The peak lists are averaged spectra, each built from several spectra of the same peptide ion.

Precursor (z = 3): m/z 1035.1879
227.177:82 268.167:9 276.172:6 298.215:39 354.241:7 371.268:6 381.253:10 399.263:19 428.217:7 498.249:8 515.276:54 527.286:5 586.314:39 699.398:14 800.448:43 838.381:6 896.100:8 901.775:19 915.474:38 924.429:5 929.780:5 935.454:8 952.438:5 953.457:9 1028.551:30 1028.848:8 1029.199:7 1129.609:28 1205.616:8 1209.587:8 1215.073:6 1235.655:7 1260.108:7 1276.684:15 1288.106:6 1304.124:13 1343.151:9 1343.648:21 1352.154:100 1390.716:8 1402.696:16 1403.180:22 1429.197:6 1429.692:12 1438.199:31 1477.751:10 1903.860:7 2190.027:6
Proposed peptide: LLATPSTCVQFKPHCSNFTLDTIAPGWR
Confidence: 0.99
Modifications: none; Formula: C140H215N37O39S2; Backbone bonds with an ion: 13 of 27; Taxon: Escherichia coli; Order not shown by the fragments: P5-C15, P25-R28
Annotated peaks: 227.18 -> b2; 276.17 -> int. FK; 298.22 -> b3; 371.27 -> a4; 381.25 -> b4-H2O; 399.26 -> b4; 498.25 -> y4-NH3; 515.28 -> y4; 586.31 -> y5; 699.40 -> y6; 800.45 -> y7; 915.47 -> y8; 1028.55 -> y9; 1029.20 -> prec-H2O 3+; 1129.61 -> y10; 1276.68 -> y11; 1390.72 -> y12; 1477.75 -> y13

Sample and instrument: The sample originates from Escherichia coli. MS2 fragmentation method: HCD.